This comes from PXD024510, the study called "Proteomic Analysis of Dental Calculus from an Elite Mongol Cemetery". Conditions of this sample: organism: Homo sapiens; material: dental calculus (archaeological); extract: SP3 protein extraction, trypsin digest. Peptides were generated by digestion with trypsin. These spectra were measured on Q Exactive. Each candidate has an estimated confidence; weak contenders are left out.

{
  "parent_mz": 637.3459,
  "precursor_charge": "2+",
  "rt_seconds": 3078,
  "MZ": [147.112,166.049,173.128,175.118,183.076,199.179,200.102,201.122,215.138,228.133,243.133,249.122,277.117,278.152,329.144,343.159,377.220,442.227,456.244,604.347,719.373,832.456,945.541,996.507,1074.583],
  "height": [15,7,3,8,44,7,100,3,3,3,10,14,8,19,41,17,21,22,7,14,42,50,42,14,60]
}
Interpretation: AQELIDNIVMK
Match confidence: 0.99
Elemental formula: C55H96N14O18S; Theoretical neutral mass: 1272.6748 Da; Intensity explained: 89%; Cleavages seen: 8 of 10; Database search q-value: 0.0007
Peaks accounted for:
200.102 b2
1074.583 y9
832.456 y7
183.076 b2-NH3
719.373 y6
945.541 y8
329.144 b3
442.227 b4
377.220 y3
278.152 y2
343.159 int IDN
147.112 y1
604.347 y5
243.133 int EL
456.244 int LIDN
228.133 int NI
215.138 int EL-CO